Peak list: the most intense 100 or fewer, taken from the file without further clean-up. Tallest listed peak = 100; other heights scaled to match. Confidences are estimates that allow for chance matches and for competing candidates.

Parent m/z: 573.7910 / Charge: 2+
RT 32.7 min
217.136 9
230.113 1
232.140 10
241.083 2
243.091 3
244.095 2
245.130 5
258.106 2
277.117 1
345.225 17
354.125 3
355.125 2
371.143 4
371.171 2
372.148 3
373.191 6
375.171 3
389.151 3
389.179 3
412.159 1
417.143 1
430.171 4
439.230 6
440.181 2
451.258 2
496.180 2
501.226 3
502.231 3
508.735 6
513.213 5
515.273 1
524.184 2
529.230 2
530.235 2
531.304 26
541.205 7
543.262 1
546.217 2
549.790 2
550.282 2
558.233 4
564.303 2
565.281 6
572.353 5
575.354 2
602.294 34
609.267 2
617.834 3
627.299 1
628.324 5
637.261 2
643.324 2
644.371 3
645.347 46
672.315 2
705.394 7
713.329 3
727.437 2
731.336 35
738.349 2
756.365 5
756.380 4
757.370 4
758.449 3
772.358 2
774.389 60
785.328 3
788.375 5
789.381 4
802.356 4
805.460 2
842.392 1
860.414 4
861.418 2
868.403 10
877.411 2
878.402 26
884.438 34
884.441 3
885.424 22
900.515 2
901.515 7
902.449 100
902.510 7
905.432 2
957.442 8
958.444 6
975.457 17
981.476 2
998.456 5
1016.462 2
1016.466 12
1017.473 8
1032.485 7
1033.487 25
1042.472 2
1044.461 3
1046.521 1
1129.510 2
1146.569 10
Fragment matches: 217.14: a2, 230.11: internal QE-CO, 232.14: y2, 244.10: internal EN, 245.13: b2, 258.11: internal QE, 345.23: y3, 373.19: b3, 389.15: internal MQE, 412.16: internal ENW-H2O, 430.17: internal ENW, 508.74: y8-NH3++, 531.30: y4, 558.23: internal QENW, 565.28: parent-NH3++, 628.32: y5-NH3, 645.35: y5, 756.38: y6-H2O, 774.39: y6, 785.33: b6-NH3, 802.36: b6, 884.44: y7-H2O, 885.42: y7-NH3, 902.45: y7, 1016.46: y8-NH3, 1033.49: y8, 1146.57: parent
Match: LMQENWIGR
How sure: near certain
Alternative assignments: n/a
Molecular formula: C50H79N15O14S
Calculated monoisotopic mass: 1145.5652 Da
Share of listed intensity explained: 55%
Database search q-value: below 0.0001
Protein: Leucine--tRNA ligase (leuS, B8GW27)
Species: Caulobacter vibrioides
Neutral mass: 1145.567 Da
Probably mixed in: DGPFEYYTR (2+, m/z 574.26): 439.23: y3, 546.22: b5, 602.29: y4, 731.34: y5, 878.40: y6, 975.46: y7, 1032.49: y8

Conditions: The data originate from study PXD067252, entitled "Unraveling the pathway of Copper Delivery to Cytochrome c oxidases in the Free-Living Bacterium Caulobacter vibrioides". The sample derives from Caulobacter vibrioides NA1000. Conditions of this sample: strain: NA1000; material: whole cells. Proteins were subjected to digestion with trypsin. Acquisition instrument: timsTOF Pro.